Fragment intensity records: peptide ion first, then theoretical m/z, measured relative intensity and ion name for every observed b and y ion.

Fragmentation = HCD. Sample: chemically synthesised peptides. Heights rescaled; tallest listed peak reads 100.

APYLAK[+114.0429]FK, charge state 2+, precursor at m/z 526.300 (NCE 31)
147.113 : 6% = y(1), 169.097 : 40% = b(2), 294.181 : 12% = y(2), 332.160 : 25% = b(3), 360.724 : 1% = y(5)++, 442.255 : 2% = y(6)++, 445.245 : 9% = b(4), 490.782 : 89% = y(7)++
516.282 : 2% = b(5), 536.319 : 26% = y(3), 607.356 : 89% = y(4), 720.440 : 95% = y(5), 758.420 : 2% = b(6), 883.504 : 100% = y(6), 905.488 : 1% = b(7), 980.556 : 11% = y(7)

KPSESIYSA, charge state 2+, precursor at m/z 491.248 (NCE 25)
177.087 : 67% = y(2), 226.155 : 2% = b(2), 340.150 : 11% = y(3), 403.208 : 5% = b(7)++, 442.230 : 2% = b(4), 446.724 : 14% = b(8)++, 529.262 : 3% = b(5), 642.346 : 61% = b(6)
805.409 : 100% = b(7), 892.441 : 21% = b(8)

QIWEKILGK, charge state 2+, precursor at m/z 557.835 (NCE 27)
147.113 : 11% = y(1), 204.134 : 35% = y(2), 242.150 : 32% = b(2), 317.218 : 20% = y(3), 428.229 : 4% = b(3), 430.302 : 12% = y(4), 437.263 : 28% = y(7)++, 484.782 : 6% = b(8)++
493.805 : 9% = y(8)++, 685.367 : 2% = b(5), 687.440 : 26% = y(6), 798.451 : 4% = b(6), 873.519 : 100% = y(7), 911.535 : 5% = b(7), 968.556 : 4% = b(8), 986.603 : 6% = y(8)

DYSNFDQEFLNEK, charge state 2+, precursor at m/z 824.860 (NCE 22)
147.113 : 15% = y(1), 276.155 : 27% = y(2), 279.098 : 60% = b(2), 366.130 : 27% = b(3), 390.198 : 80% = y(3), 480.173 : 18% = b(4), 503.282 : 46% = y(4), 585.277 : 8% = y(9)++
627.241 : 49% = b(5), 642.299 : 13% = y(10)++, 650.351 : 53% = y(5), 685.815 : 79% = y(11)++, 742.268 : 12% = b(6), 767.346 : 8% = y(12)++, 779.393 : 39% = y(6), 870.326 : 8% = b(7)
907.452 : 33% = y(7), 999.369 : 15% = b(8), 1022.479 : 100% = y(8), 1146.438 : 12% = b(9), 1169.547 : 55% = y(9), 1259.521 : 14% = b(10), 1283.590 : 36% = y(10), 1370.622 : 40% = y(11)
1373.564 : 5% = b(11), 1502.607 : 5% = b(12)

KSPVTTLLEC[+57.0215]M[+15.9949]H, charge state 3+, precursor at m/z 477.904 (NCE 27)
156.077 : 22% = y(1), 216.134 : 1% = b(2), 232.075 : 2% = y(3)++, 296.596 : 4% = y(4)++, 303.112 : 14% = y(2), 353.138 : 32% = y(5)++, 364.221 : 5% = b(7)++, 409.680 : 8% = y(6)++
412.255 : 11% = b(4), 420.763 : 1% = b(8)++, 463.143 : 44% = y(3), 485.284 : 2% = b(9)++, 513.303 : 11% = b(5), 592.185 : 93% = y(4), 614.351 : 70% = b(6), 705.269 : 100% = y(5)
727.435 : 70% = b(7), 818.354 : 13% = y(6), 840.519 : 8% = b(8), 919.401 : 3% = y(7)

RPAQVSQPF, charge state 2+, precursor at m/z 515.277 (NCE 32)
166.086 : 7% = y(1), 227.132 : 2% = b(4)++, 254.161 : 2% = b(2), 263.139 : 100% = y(2), 276.666 : 2% = b(5)++, 320.182 : 2% = b(6)++, 325.198 : 2% = b(3), 384.212 : 1% = b(7)++
453.257 : 11% = b(4), 552.325 : 10% = b(5), 639.357 : 14% = b(6), 767.416 : 90% = b(7)

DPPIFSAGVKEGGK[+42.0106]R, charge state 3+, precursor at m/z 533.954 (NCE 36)
175.119 : 8% = y(1), 213.087 : 23% = b(2), 310.140 : 13% = b(3), 358.706 : 10% = y(6)++, 402.246 : 4% = y(3), 408.240 : 2% = y(7)++, 423.224 : 2% = b(4), 436.751 : 6% = y(8)++
459.267 : 36% = y(4), 472.270 : 17% = y(9)++, 506.777 : 2% = b(10)++, 515.786 : 35% = y(10)++, 570.292 : 5% = b(5), 588.310 : 50% = y(5), 589.320 : 100% = y(11)++, 645.862 : 37% = y(12)++
694.388 : 83% = y(13)++, 716.405 : 54% = y(6), 815.473 : 13% = y(7), 872.495 : 50% = y(8), 943.532 : 28% = y(9), 1012.546 : 2% = b(10), 1030.564 : 46% = y(10), 1177.632 : 49% = y(11)
1290.716 : 5% = y(12)

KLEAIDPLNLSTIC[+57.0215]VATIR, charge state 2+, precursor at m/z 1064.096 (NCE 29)
175.119 : 10% = y(1), 242.186 : 5% = b(2), 371.229 : 10% = b(3), 389.251 : 5% = y(3), 442.266 : 15% = b(4), 460.288 : 10% = y(4), 555.350 : 34% = b(5), 559.356 : 2% = y(5)
670.377 : 100% = b(6), 719.387 : 12% = y(6), 729.411 : 5% = y(13)++, 832.471 : 5% = y(7), 880.514 : 7% = b(8), 933.519 : 7% = y(8), 994.557 : 5% = b(9), 1020.551 : 29% = y(9)
1107.641 : 7% = b(10), 1133.635 : 12% = y(10), 1247.678 : 12% = y(11), 1457.814 : 49% = y(13), 1572.841 : 7% = y(14)

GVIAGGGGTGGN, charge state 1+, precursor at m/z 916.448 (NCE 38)
133.061 : 57% = y(1), 157.097 : 30% = b(2), 190.082 : 39% = y(2), 247.104 : 55% = y(3), 270.181 : 100% = b(3), 341.218 : 9% = b(4), 348.151 : 41% = y(4), 398.240 : 3% = b(5)
405.173 : 19% = y(5), 462.194 : 15% = y(6), 519.216 : 10% = y(7), 569.304 : 2% = b(8), 576.237 : 12% = y(8), 647.274 : 5% = y(9)

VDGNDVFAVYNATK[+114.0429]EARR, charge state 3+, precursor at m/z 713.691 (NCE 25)
175.119 : 1% = y(1), 215.103 : 13% = b(2), 272.124 : 3% = b(3), 386.167 : 2% = b(4), 501.194 : 7% = b(5), 530.286 : 1% = y(8)++, 600.262 : 2% = b(6), 611.818 : 6% = y(9)++
661.352 : 11% = y(10)++, 696.871 : 32% = y(11)++, 747.331 : 1% = b(7), 770.405 : 100% = y(12)++, 819.939 : 30% = y(13)++, 877.453 : 27% = y(14)++, 934.474 : 10% = y(15)++, 962.985 : 59% = y(16)++
1020.498 : 49% = y(17)++

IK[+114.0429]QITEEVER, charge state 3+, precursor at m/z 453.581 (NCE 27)
175.119 : 19% = y(1), 202.119 : 3% = y(3)++, 242.648 : 2% = b(3)++, 299.190 : 1% = b(4)++, 304.162 : 21% = y(2), 349.713 : 26% = b(5)++, 356.229 : 9% = b(2), 381.685 : 4% = y(6)++
403.230 : 41% = y(3), 414.235 : 3% = b(6)++, 484.288 : 42% = b(3), 532.273 : 74% = y(4), 597.372 : 33% = b(4), 623.325 : 3% = y(9)++, 661.315 : 100% = y(5), 698.420 : 9% = b(5)
762.363 : 29% = y(6), 827.462 : 6% = b(6), 875.447 : 1% = y(7), 956.505 : 2% = b(7)

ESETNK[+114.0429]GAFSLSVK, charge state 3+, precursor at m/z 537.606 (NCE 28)
147.113 : 8% = y(1), 217.082 : 4% = b(2), 246.181 : 5% = y(2), 267.168 : 1% = y(5)++, 333.213 : 17% = y(3), 340.703 : 20% = y(6)++, 376.221 : 2% = y(7)++, 446.297 : 16% = y(4)
447.172 : 1% = b(4), 525.801 : 21% = y(9)++, 533.329 : 64% = y(5), 582.822 : 12% = y(10)++, 633.346 : 14% = y(11)++, 680.398 : 100% = y(6), 697.867 : 5% = y(12)++, 741.383 : 6% = y(13)++
751.435 : 32% = y(7), 808.456 : 80% = y(8), 860.374 : 2% = b(7), 931.412 : 2% = b(8), 1050.594 : 2% = y(9)

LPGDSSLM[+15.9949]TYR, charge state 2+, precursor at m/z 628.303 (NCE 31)
175.119 : 4% = y(1), 211.144 : 4% = b(2), 268.166 : 1% = b(3), 338.182 : 3% = y(2), 383.193 : 3% = b(4), 439.230 : 4% = y(3), 557.257 : 1% = b(6), 571.761 : 100% = y(10)++
586.265 : 4% = y(4), 699.349 : 6% = y(5), 786.381 : 6% = y(6), 873.413 : 8% = y(7), 988.440 : 5% = y(8), 1045.462 : 21% = y(9), 1142.515 : 5% = y(10)